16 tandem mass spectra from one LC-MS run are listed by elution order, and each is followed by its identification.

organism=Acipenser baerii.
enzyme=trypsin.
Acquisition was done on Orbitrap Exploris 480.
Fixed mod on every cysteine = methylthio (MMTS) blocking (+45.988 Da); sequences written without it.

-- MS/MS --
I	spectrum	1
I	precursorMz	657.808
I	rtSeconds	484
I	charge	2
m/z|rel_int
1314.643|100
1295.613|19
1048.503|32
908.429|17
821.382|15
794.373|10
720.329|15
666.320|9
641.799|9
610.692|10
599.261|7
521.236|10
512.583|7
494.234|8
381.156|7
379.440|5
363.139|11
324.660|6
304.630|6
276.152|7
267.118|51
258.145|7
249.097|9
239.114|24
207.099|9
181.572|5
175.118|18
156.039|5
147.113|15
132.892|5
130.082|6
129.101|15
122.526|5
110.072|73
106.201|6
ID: HENLTAQNMEK
Estimated confidence: very strong
Competing matches: nothing close
Formula: C53H87N17O20S | Explained intensity: 51% | Cleavages seen: 9 of 10
What each peak is: 110.072 (immonium H), 129.101 (y1-H2O), 147.113 (y1), 239.114 (a2), 249.097 (b2-H2O), 258.145 (y2-H2O), 276.152 (y2), 324.660 (b6-H2O^2), 363.139 (b3-H2O), 381.156 (b3), 494.234 (b4), 521.236 (y4), 666.320 (b6), 720.329 (y6), 794.373 (b7), 821.382 (y7), 908.429 (b8), 1048.503 (y9)

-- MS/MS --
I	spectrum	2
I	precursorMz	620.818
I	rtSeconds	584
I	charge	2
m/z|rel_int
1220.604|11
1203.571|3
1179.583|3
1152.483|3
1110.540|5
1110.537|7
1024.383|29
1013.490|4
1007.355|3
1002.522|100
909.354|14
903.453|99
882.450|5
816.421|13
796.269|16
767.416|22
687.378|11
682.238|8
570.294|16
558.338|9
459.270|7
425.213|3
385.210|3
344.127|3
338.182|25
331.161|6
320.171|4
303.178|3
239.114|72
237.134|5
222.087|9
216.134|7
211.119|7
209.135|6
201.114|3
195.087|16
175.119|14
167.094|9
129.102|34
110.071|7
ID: THVSEEVGGAVR
Estimated confidence: very strong
Competing matches: nothing close
Formula: C51H85N17O19 | Explained intensity: 63% | Cleavages seen: 8 of 11
What each peak is: 110.071 (immonium H), 175.119 (y1), 211.119 (a2), 237.134 (int HV), 239.114 (b2), 320.171 (b3-H2O), 338.182 (b3), 425.213 (b4), 459.270 (y5), 558.338 (y6), 570.294 (y11^2), 687.378 (y7), 816.421 (y8), 903.453 (y9), 1002.522 (y10)
Apparently also in the isolation window: SKDLNNCEDR [z=2] - 216.134 (b2), 331.161 (b3), 796.269 (y6), 909.354 (y7), 1024.383 (y8), 1152.483 (y9)

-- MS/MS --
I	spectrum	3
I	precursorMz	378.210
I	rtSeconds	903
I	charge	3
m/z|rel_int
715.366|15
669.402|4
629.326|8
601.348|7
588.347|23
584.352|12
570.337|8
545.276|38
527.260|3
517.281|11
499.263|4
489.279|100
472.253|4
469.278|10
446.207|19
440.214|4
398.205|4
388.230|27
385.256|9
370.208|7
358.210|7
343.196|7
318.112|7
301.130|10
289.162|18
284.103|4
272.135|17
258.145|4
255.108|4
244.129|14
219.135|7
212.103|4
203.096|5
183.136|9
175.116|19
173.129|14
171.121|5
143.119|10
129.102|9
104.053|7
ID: KDAMVVTVNR
Estimated confidence: very strong
Competing matches: nothing close
Formula: C47H85N15O15S | Explained intensity: 61% | Cleavages seen: 6 of 9
What each peak is: 104.053 (immonium M), 244.129 (b2), 272.135 (y2-NH3), 289.162 (y2), 318.112 (int DAM), 388.230 (y3), 446.207 (b4), 472.253 (y4-NH3), 489.279 (y4), 517.281 (a5), 527.260 (b5-H2O), 545.276 (b5), 570.337 (y5-H2O), 588.347 (y5), 669.402 (y6-H2O)

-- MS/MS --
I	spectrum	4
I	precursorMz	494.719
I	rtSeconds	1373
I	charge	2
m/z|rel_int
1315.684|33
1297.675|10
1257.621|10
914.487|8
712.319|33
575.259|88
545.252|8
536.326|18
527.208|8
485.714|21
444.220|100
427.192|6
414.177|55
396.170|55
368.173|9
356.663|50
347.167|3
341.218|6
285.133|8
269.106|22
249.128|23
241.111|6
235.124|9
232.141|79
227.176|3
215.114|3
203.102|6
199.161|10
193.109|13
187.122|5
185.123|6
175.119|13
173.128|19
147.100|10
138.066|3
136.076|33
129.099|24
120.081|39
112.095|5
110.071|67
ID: EFHMPDGR
Estimated confidence: very strong
Competing matches: nothing close
Formula: C42H61N13O13S | Explained intensity: 71% | Cleavages seen: 6 of 7
What each peak is: 110.071 (immonium H), 120.081 (immonium F), 175.119 (y1), 215.114 (y2-NH3), 232.141 (y2), 241.111 (int HM-CO), 269.106 (int HM), 285.133 (int FH), 347.167 (y3), 356.663 (y6^2), 396.170 (b3-H2O), 414.177 (b3), 427.192 (y4-NH3), 444.220 (y4), 485.714 (precursor-H2O^2), 527.208 (b4-H2O), 575.259 (y5), 712.319 (y6)

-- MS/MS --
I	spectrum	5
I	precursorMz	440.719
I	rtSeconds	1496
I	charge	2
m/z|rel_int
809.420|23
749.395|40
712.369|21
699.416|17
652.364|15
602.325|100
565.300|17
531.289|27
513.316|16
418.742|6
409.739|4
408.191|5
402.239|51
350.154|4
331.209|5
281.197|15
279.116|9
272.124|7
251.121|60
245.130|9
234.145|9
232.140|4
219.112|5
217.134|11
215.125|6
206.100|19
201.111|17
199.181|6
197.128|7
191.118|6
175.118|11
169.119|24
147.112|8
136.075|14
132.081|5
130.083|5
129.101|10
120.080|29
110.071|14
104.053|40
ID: MFAEAVGR
Estimated confidence: very strong
Competing matches: nothing close
Formula: C38H61N11O11S | Explained intensity: 49% | Cleavages seen: 6 of 7
What each peak is: 104.053 (immonium M), 120.080 (immonium F), 175.118 (y1), 191.118 (int FA-CO), 219.112 (int FA), 232.140 (y2), 251.121 (a2), 272.124 (int AEA), 279.116 (b2), 331.209 (y3), 350.154 (b3), 531.289 (y5), 602.325 (y6), 749.395 (y7)

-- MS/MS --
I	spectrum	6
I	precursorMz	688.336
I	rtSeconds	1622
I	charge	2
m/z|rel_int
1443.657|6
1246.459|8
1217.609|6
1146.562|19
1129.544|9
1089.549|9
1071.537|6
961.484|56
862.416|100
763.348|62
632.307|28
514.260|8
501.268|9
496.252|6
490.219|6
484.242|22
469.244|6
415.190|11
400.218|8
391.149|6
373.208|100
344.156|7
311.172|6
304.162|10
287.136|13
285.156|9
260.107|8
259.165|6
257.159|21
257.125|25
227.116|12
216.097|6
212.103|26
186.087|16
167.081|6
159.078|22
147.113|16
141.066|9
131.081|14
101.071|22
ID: ASAGQVVMMQPEK
Estimated confidence: very strong
Competing matches: nothing close
Formula: C57H98N16O19S2 | Explained intensity: 87% | Cleavages seen: 10 of 12
What each peak is: 101.071 (immonium Q), 131.081 (a2), 141.066 (b2-H2O), 147.113 (y1), 159.078 (b2), 186.087 (int GQ), 212.103 (b3-H2O), 216.097 (int SAG), 257.125 (int AGQ), 260.107 (int MQ), 285.156 (int GQV), 287.136 (b4), 344.156 (int SAGQ), 373.208 (y3), 391.149 (int MMQ), 415.190 (b5), 484.242 (y4-NH3), 496.252 (b6-H2O), 501.268 (y4), 514.260 (b6), 632.307 (y5), 763.348 (y6), 862.416 (y7), 961.484 (y8), 1071.537 (y9-H2O), 1089.549 (y9), 1129.544 (y10-NH3), 1146.562 (y10), 1217.609 (y11)

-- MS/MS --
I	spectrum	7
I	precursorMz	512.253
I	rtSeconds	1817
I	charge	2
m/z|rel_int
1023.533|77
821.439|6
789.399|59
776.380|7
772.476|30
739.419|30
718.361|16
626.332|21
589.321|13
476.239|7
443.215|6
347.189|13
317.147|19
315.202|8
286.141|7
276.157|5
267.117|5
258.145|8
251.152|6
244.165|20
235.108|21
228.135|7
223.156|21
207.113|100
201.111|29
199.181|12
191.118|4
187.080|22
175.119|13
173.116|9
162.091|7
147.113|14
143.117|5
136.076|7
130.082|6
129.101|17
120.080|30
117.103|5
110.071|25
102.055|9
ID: SFAELEAEK
Estimated confidence: very strong
Competing matches: nothing close
Formula: C45H70N10O17 | Explained intensity: 44% | Cleavages seen: 7 of 8
What each peak is: 102.055 (immonium E), 120.080 (immonium F), 129.101 (y1-H2O), 147.113 (y1), 207.113 (a2), 235.108 (b2), 258.145 (y2-H2O), 276.157 (y2), 347.189 (y3), 443.215 (int AELE), 476.239 (y4), 589.321 (y5), 718.361 (y6), 789.399 (y7)

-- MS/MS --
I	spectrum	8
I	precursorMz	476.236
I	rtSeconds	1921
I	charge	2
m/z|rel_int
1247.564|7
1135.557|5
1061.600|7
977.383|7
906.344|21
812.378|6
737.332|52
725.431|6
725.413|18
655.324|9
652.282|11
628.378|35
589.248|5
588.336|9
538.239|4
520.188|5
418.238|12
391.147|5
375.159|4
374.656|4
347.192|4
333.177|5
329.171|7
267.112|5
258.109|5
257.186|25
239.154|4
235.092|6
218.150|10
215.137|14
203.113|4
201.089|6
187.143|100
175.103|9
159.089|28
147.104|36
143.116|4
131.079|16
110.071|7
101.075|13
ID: TICLGAEAK
Estimated confidence: very strong
Competing matches: nothing close
Formula: C39H70N10O13S2 | Explained intensity: 37% | Cleavages seen: 4 of 8
What each peak is: 187.143 (a2), 215.137 (b2), 218.150 (y2), 258.109 (int GAE), 347.192 (y3), 391.147 (int CLGA), 588.336 (y6), 737.332 (y7)

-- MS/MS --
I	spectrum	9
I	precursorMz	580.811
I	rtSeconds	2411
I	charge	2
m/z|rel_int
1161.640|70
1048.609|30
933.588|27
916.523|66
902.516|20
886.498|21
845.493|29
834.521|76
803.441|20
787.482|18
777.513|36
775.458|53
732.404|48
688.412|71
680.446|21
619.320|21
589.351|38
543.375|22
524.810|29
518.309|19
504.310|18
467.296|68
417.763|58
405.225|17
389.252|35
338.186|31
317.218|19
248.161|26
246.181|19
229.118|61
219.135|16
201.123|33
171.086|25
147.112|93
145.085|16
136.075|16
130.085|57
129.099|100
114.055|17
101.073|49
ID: [Acetyl]-AGSQSVDIITK
Estimated confidence: very strong
Competing matches: nothing close
Formula: C49H85N13O19 | Explained intensity: 25% | Cleavages seen: 6 of 10
What each peak is: 114.055 (b1), 130.085 (y1-NH3), 147.112 (y1), 248.161 (y2), 589.351 (y5), 688.412 (y6), 775.458 (y7), 886.498 (y8-NH3)

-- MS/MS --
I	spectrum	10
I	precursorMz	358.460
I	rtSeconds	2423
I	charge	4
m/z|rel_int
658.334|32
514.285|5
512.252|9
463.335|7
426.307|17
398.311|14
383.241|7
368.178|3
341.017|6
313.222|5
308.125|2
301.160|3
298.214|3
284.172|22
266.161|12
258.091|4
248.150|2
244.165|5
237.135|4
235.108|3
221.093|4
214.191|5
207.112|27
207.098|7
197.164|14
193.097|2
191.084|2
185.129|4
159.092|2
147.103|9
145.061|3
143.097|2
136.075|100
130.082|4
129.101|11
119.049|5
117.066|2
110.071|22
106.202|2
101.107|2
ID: KIALLAYGSMVHK
Estimated confidence: very strong
Competing matches: nothing close
Formula: C66H111N17O16S | Explained intensity: 80% | Cleavages seen: 7 of 12
What each peak is: 101.107 (a1), 110.071 (immonium H), 117.066 (int GS-CO), 129.101 (y1-H2O), 136.075 (immonium Y), 145.061 (int GS), 185.129 (int IA), 193.097 (int YG-CO), 207.112 (int AY-CO), 214.191 (a2), 221.093 (int YG), 235.108 (int AY), 237.135 (int VH), 266.161 (y2-H2O), 284.172 (y2), 298.214 (int IAL), 301.160 (y5^2), 308.125 (int YGS), 313.222 (b3), 368.178 (int MVH), 383.241 (y3), 398.311 (a4), 426.307 (b4), 514.285 (y4), 658.334 (y6)

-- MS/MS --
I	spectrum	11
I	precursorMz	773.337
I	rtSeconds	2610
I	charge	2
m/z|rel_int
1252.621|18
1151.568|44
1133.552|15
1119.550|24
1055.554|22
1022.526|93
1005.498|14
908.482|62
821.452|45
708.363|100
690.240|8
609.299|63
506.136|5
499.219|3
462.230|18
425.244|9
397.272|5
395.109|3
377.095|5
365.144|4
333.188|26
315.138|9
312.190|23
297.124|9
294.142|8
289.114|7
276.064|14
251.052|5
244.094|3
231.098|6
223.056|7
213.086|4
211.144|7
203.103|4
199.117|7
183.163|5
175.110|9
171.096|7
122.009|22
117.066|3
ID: GSCTENSIVFEGTR
Estimated confidence: very strong
Competing matches: nothing close
Formula: C62H100N18O24S2 | Explained intensity: 73% | Cleavages seen: 9 of 13
What each peak is: 117.066 (a2), 203.103 (int TE-CO), 213.086 (int TE-H2O), 223.056 (int CT-CO), 231.098 (int TE), 244.094 (int EN), 251.052 (int CT), 333.188 (y3), 377.095 (b4-H2O), 395.109 (b4), 462.230 (y4), 506.136 (b5-H2O), 609.299 (y5), 708.363 (y6), 821.452 (y7), 908.482 (y8), 1005.498 (y9-NH3), 1022.526 (y9), 1133.552 (y10-H2O), 1151.568 (y10), 1252.621 (y11)

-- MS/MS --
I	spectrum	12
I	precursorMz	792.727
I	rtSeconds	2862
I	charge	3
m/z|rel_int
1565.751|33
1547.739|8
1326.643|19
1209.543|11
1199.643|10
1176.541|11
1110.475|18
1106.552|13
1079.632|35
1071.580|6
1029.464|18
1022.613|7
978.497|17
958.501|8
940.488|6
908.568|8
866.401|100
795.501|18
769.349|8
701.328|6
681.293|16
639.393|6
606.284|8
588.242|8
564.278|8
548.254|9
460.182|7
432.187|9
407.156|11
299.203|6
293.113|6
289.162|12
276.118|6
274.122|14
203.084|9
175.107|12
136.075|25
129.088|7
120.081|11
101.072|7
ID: KAVPAPYSGSLEFYPYSSEQR
Estimated confidence: strong
Competing matches: nothing close
Formula: C109H158N26O34 | Explained intensity: 37% | Cleavages seen: 7 of 20
What each peak is: 101.072 (immonium Q), 120.081 (immonium F), 136.075 (immonium Y), 606.284 (y5), 769.349 (y6), 866.401 (y7), 940.488 (b10-H2O), 958.501 (b10), 1029.464 (y8), 1071.580 (b11), 1176.541 (y9)
Apparently also in the isolation window: QQGYQIAIYNDNR [z=2] - 289.162 (y2), 681.293 (y5), 978.497 (y8), 1106.552 (y9), 1326.643 (y11)

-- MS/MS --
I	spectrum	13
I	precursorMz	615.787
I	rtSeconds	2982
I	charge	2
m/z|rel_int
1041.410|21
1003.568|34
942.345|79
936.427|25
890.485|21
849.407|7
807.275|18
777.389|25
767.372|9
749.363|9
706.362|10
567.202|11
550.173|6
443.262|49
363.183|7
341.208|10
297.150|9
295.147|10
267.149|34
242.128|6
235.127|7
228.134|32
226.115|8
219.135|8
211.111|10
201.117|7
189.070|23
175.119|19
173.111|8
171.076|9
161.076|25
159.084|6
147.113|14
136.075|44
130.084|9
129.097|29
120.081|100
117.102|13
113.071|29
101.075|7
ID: FFSASCVPGAAK
Estimated confidence: strong
Competing matches: nothing close
Formula: C55H83N13O15S2 | Explained intensity: 31% | Cleavages seen: 4 of 11
What each peak is: 120.081 (immonium F), 130.084 (y1-NH3), 147.113 (y1), 267.149 (a2), 295.147 (b2), 443.262 (y5), 849.407 (y9), 936.427 (y10)

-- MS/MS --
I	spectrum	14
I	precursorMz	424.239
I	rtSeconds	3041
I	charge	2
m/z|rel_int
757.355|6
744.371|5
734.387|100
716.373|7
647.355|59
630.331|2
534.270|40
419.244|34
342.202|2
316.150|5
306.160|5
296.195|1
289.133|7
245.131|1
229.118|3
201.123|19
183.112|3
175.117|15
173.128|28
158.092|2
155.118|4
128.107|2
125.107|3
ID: LSLDIMR
Estimated confidence: very strong
Competing matches: nothing close
Formula: C36H66N10O11S | Explained intensity: 94% | Cleavages seen: 6 of 6
What each peak is: 158.092 (y1-NH3), 173.128 (a2), 175.117 (y1), 183.112 (b2-H2O), 201.123 (b2), 229.118 (int LD), 245.131 (int IM), 289.133 (y2-NH3), 296.195 (b3-H2O), 306.160 (y2), 316.150 (int SLD), 342.202 (int LDI), 419.244 (y3), 534.270 (y4), 630.331 (y5-NH3), 647.355 (y5), 716.373 (y6-H2O), 734.387 (y6)

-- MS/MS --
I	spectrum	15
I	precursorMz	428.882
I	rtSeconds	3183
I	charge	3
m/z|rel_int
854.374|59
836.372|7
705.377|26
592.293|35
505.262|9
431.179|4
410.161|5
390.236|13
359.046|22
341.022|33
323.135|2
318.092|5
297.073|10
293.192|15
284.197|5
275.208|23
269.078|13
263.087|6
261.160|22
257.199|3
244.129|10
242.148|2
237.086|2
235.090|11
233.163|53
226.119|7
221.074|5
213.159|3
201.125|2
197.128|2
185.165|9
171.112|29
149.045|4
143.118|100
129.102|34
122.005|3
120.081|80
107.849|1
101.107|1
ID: AVLFCLSDDKK
Estimated confidence: very strong
Competing matches: nothing close
Formula: C56H93N13O17S2 | Explained intensity: 83% | Cleavages seen: 8 of 10
What each peak is: 101.107 (immonium K), 120.081 (immonium F), 129.102 (y1-H2O), 143.118 (a2), 171.112 (b2), 185.165 (int VL-CO), 201.125 (int LS), 213.159 (int VL), 233.163 (int LF-CO), 244.129 (y4-H2O^2), 257.199 (y2-H2O), 261.160 (int LF), 263.087 (int CL), 269.078 (int FC-CO), 275.208 (y2), 284.197 (b3), 297.073 (int FC), 318.092 (int SDD), 390.236 (y3), 431.179 (int LSDD), 505.262 (y4), 592.293 (y5), 705.377 (y6), 836.372 (y7-H2O), 854.374 (y7)

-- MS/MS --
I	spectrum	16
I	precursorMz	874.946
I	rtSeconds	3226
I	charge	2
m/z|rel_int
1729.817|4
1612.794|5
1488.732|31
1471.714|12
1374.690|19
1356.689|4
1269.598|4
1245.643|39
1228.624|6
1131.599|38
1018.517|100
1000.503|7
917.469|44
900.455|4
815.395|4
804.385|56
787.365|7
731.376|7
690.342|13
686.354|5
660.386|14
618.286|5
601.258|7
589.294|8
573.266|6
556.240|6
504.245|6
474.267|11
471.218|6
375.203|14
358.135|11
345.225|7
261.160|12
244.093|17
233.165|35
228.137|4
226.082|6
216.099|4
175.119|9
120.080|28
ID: FINENLTINTDELGR
Estimated confidence: very strong
Competing matches: nothing close
Formula: C75H121N21O27 | Explained intensity: 92% | Cleavages seen: 12 of 14
What each peak is: 120.080 (immonium F), 175.119 (y1), 216.099 (int NT), 226.082 (int NE-H2O), 228.137 (int IN), 233.165 (a2), 244.093 (int NE), 261.160 (b2), 345.225 (y3), 358.135 (int NEN), 375.203 (b3), 471.218 (int INEN), 474.267 (y4), 504.245 (b4), 589.294 (y5), 601.258 (b5-NH3), 618.286 (b5), 690.342 (y6), 731.376 (b6), 787.365 (y7-NH3), 804.385 (y7), 815.395 (b7-NH3), 917.469 (y8), 1000.503 (y9-H2O), 1018.517 (y9), 1131.599 (y10), 1228.624 (y11-NH3), 1245.643 (y11), 1374.690 (y12), 1471.714 (y13-NH3), 1488.732 (y13)